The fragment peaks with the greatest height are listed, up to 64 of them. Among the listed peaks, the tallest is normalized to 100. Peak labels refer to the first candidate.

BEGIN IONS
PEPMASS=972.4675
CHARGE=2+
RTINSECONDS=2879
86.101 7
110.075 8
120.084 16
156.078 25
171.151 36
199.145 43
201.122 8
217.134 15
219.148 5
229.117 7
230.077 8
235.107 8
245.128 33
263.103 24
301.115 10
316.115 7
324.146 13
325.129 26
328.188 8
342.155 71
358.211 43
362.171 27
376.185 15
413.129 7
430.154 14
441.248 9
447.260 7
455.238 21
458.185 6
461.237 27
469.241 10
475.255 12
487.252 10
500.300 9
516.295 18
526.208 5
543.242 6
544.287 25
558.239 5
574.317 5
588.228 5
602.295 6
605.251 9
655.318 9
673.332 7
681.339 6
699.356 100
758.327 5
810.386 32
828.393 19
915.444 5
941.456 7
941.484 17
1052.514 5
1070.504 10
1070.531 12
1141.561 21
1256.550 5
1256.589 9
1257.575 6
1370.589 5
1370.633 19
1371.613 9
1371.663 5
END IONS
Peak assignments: 156.078 [y(1)]; 342.155 [y(2)]; 455.238 [y(3)]; 699.356 [y(5)]; 828.393 [y(6)]; 941.484 [y(7)]; 1070.531 [y(8)]; 1141.561 [y(9)]; 1256.589 [y(10)]; 1370.633 [y(11)]; 199.145 [b(2)]; 461.237 [b(4)]; 574.317 [b(5)]; 324.146 [y(2)-H2O]; 810.386 [y(6)-H2O]; 1052.514 [y(8)-H2O]; 171.151 [a(2)]; 201.122 [int DL-CO]; 217.134 [int PF-CO]; 229.117 [int DL]; 230.077 [int ND]; 235.107 [int FD-CO]; 245.128 [int PF]; 263.103 [int FD]; 301.115 [int NDA]; 316.115 [int DAE]; 358.211 [int PFL]; 362.171 [int VFD]; 376.185 [int FDL]; 430.154 [int NDAE]; 458.185 [int DLND]; 475.255 [int VFDL]; 487.252 [int IEPF]; 544.287 [int PFLW]
Proposed sequence: VVFDLNDAEIEPFLWH
Estimated confidence: very high
Other contenders: none
Mods: none | Bonds covered: 12 of 15 | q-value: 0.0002 | Order not shown by the fragments: F3-D4, P12-F13

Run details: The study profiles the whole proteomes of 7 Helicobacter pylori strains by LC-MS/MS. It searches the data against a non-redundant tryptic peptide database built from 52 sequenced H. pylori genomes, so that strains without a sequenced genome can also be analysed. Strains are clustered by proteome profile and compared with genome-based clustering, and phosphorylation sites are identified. Recorded for this sample: organism: Helicobacter pylori. Proteins were subjected to digestion with trypsin.